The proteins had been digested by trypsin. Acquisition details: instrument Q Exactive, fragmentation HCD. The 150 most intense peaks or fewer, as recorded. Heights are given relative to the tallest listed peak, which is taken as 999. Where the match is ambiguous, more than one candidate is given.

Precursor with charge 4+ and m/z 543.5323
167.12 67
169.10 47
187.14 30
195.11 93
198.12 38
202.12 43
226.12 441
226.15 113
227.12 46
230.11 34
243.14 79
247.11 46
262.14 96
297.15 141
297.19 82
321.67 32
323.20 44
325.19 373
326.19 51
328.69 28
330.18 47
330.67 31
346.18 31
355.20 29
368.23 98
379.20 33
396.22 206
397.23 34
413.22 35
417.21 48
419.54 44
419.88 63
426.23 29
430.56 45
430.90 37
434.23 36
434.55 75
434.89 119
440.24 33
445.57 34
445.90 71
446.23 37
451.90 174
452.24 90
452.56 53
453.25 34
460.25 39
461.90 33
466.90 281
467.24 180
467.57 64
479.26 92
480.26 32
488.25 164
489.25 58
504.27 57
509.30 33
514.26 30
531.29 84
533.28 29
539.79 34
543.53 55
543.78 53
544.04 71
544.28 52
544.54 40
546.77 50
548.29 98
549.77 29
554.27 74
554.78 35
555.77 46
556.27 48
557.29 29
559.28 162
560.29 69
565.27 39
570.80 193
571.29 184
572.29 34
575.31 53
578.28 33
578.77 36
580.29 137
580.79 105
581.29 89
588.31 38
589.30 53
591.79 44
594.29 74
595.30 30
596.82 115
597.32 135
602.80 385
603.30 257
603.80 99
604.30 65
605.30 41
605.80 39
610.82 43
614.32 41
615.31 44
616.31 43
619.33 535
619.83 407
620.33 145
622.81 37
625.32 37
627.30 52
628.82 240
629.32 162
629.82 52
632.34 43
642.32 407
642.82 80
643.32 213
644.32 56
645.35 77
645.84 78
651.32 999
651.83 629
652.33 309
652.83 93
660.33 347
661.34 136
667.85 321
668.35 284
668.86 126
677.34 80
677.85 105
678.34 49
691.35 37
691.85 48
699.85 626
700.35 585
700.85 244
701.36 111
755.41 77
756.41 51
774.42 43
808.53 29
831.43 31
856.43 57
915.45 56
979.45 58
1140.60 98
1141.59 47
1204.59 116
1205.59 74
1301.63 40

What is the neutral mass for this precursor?
(m/z − 1.00728) × 4 = 2170.100 Da.

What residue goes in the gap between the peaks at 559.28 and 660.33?
The residue mass of threonine (T) is 101.05, which matches the gap of 101.05.

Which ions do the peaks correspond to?
167.12 int. PP-CO, 169.10 b2+, 195.11 int. PP, 198.12 int. PQ-CO, 226.12 int. PQ, 226.15 int. PK, 227.12 int. PQ isotope, 262.14 y2+, 297.15 b3+, 325.19 int. PQV, 326.19 int. PQV isotope, 355.20 int. PKE, 368.23 a4+, 379.20 b4-NH3+, 396.22 b4+, 397.23 b4+ isotope, 434.55 y10+++, 434.89 y10+++ isotope, 466.90 y11+++, 467.24 y11+++ isotope, 467.57 y11+++ 2nd isotope, 488.25 int. PQVY, 489.25 int. PQVY isotope, 504.27 y3+, 531.29 a5+, 543.53 precursor++++, 543.78 precursor++++ isotope, 544.04 precursor++++ 2nd isotope, 554.27 y8++, 554.78 y8++ isotope, 557.29 y4-H2O+, 559.28 b5+, 560.29 b5+ isotope, 570.80 y9-CH4SO++, 575.31 y4+, 594.29 y9-NH3++, 602.80 y9++, 603.30 y9++ isotope, 603.80 y9++ 2nd isotope, 619.33 y10-CH4SO++, 619.83 y10-CH4SO++ isotope, 620.33 y10-CH4SO++ 2nd isotope, 632.34 a6+, 642.32 b6-H2O+, 643.32 b6-H2O+ isotope, 644.32 b6-H2O+ 2nd isotope, 651.32 y10++, 651.83 y10++ isotope, 652.33 y10++ 2nd isotope, 652.83 y10++ 3rd isotope, 660.33 b6+, 661.34 b6+ isotope, 667.85 y11-CH4SO++, 668.35 y11-CH4SO++ isotope, 668.86 y11-CH4SO++ 2nd isotope, 691.35 y11-NH3++, 691.85 y11-NH3++ isotope, 699.85 y11++, 700.35 y11++ isotope, 700.85 y11++ 2nd isotope, 701.36 y11++ 3rd isotope, 755.41 b7-H2O+, 756.41 b7-H2O+ isotope, 979.45 y7+, 1140.60 y9-CH4SO+, 1204.59 y9+, 1205.59 y9+ isotope, 1301.63 y10+

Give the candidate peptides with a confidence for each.
  APQVYTIPPPKEQM(ox)AK(glut)DK - 0.85

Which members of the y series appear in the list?
y2, y3, y4, y7, y8, y9, y10 and y11.